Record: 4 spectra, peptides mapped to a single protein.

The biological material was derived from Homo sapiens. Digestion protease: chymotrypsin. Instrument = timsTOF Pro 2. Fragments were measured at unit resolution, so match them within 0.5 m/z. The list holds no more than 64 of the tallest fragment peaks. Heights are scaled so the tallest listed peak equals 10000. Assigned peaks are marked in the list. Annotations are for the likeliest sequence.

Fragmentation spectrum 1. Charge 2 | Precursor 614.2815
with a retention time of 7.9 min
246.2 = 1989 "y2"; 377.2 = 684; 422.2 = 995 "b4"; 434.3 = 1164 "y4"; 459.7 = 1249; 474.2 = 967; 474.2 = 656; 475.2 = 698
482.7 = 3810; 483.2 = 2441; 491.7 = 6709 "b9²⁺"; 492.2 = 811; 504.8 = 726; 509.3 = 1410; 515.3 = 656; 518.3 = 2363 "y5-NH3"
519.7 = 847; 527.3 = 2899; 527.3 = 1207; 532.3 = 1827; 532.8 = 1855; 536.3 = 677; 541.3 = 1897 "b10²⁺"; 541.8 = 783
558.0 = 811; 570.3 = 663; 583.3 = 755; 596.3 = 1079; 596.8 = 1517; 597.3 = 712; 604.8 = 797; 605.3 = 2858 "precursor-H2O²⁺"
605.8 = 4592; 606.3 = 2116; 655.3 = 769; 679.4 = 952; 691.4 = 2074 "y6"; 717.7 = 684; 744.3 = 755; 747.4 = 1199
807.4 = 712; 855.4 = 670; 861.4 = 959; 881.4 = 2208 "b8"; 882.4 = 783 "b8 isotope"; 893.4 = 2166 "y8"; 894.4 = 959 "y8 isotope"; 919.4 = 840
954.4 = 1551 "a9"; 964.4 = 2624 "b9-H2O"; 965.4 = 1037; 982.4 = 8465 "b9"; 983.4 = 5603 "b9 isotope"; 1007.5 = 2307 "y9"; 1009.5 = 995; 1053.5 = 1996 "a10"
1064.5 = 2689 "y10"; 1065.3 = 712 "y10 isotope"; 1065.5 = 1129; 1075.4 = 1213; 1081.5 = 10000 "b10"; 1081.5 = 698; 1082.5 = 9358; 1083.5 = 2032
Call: YGNSDRTSTVQ (0.99)

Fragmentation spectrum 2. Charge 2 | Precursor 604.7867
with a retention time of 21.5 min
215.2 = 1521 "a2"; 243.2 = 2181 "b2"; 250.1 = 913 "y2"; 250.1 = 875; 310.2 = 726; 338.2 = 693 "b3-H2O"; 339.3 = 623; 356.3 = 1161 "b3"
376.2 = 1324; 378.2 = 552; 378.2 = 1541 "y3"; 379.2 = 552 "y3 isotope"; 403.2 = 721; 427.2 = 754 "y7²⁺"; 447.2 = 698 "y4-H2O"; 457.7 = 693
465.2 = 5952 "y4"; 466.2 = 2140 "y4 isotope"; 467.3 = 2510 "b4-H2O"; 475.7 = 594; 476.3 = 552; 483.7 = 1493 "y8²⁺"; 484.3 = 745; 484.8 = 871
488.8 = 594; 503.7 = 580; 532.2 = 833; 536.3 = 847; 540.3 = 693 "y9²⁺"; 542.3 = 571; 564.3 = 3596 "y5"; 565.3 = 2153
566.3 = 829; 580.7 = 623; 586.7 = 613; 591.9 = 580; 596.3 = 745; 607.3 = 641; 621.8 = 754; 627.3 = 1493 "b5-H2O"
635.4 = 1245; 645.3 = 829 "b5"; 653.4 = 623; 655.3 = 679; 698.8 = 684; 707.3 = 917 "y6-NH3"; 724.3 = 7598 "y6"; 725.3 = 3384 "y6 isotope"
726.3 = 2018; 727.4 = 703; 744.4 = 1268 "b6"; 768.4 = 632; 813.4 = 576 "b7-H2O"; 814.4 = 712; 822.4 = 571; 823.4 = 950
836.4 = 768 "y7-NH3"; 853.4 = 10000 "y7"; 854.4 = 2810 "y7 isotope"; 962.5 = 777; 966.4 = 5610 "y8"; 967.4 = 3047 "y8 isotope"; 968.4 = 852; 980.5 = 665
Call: ELLEC(+57.02)VSKC(+57.02)A (0.99)

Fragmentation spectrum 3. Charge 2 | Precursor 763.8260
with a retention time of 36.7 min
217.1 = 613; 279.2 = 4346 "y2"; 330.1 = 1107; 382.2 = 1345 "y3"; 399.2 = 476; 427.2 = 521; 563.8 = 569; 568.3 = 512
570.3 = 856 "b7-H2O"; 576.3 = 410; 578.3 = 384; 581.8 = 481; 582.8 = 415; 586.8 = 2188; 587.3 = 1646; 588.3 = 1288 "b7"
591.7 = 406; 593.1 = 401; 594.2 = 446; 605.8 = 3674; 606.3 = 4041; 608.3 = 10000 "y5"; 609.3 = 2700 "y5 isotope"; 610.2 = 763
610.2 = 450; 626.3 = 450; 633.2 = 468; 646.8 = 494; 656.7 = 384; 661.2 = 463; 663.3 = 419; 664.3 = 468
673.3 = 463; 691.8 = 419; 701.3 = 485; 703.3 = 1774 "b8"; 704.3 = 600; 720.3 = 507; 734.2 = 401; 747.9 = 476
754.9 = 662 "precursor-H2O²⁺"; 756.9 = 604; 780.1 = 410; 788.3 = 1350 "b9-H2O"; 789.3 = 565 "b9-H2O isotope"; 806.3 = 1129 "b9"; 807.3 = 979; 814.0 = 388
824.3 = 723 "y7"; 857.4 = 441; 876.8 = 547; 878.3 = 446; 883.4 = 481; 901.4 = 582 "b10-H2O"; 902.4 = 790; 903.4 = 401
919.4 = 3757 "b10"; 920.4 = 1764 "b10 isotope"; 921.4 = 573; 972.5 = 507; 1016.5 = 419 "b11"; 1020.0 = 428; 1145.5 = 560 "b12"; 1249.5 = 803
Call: SAGATSLDCIPECPY (0.99)

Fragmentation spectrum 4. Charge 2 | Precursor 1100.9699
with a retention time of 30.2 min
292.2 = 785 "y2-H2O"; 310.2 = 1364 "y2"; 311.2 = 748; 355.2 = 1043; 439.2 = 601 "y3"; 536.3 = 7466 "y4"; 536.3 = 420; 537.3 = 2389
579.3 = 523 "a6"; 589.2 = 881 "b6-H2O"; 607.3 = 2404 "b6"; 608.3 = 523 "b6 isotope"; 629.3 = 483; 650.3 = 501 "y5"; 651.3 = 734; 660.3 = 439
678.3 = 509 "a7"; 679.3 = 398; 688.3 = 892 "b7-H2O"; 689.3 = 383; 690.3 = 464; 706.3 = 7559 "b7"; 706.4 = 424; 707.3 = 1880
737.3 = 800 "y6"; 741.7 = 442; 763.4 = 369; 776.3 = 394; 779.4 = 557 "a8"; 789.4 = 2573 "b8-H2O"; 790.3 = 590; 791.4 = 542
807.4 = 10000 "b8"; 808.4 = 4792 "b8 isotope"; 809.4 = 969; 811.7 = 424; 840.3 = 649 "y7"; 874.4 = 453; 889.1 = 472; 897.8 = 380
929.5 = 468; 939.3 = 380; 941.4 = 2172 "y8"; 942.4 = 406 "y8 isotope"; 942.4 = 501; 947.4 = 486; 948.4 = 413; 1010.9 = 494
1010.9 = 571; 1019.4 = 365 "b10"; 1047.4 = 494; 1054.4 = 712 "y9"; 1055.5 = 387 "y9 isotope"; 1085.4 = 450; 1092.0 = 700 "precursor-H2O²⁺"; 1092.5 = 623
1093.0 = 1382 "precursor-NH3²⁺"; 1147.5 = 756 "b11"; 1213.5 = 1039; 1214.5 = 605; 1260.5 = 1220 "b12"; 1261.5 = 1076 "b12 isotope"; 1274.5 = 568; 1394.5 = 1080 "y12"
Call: GFESGEVTPDQITCSNPEQY (0.99)

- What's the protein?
  Retinoschisin (RS1, O15537).

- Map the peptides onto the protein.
  SAGATSLDCIPECPY (51-65), GFESGEVTPDQITCSNPEQY (70-89), YGNSDRTSTVQ (177-187), ELLECVSKCA (215-224).

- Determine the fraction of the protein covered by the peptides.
  56 of 224 residues (25%).